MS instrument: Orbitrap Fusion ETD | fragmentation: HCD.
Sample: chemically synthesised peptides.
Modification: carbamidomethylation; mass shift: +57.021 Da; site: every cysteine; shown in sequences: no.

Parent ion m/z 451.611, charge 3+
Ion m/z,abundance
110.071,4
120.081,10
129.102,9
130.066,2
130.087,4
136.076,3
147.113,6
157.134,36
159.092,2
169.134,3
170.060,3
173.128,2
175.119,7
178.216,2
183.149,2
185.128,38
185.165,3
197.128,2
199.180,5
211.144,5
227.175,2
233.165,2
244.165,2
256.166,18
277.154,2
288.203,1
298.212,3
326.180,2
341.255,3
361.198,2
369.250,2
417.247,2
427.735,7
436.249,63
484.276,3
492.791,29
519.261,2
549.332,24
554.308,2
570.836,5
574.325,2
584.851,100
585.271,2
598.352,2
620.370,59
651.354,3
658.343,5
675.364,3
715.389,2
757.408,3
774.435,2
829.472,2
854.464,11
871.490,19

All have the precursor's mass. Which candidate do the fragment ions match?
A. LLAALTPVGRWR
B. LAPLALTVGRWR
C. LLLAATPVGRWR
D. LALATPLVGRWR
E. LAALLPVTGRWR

Answer: E
A count of matched b and y ions gives 10 for A, 7 for B, 7 for C, 9 for D and 14 for E.

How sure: 99%
Assigned peaks:
- 157.134: a2
- 159.092: W immonium
- 169.134: int PV-CO
- 175.119: y1
- 183.149: int LP-CO
- 185.128: b2
- 197.128: int PV
- 199.180: int LL-CO
- 211.144: int LP
- 227.175: int LL
- 256.166: b3
- 298.212: int ALL
- 341.255: a4
- 361.198: y2
- 369.250: b4
- 427.735: y7-NH3(2+)
- 436.249: y7(2+)
- 484.276: y8-NH3(2+)
- 492.791: y8(2+)
- 549.332: y9(2+)
- 574.325: y4
- 584.851: y10(2+)
- 620.370: y11(2+)
- 658.343: y5-NH3
- 675.364: y5
- 757.408: y6-NH3
- 774.435: y6
- 854.464: y7-NH3
- 871.490: y7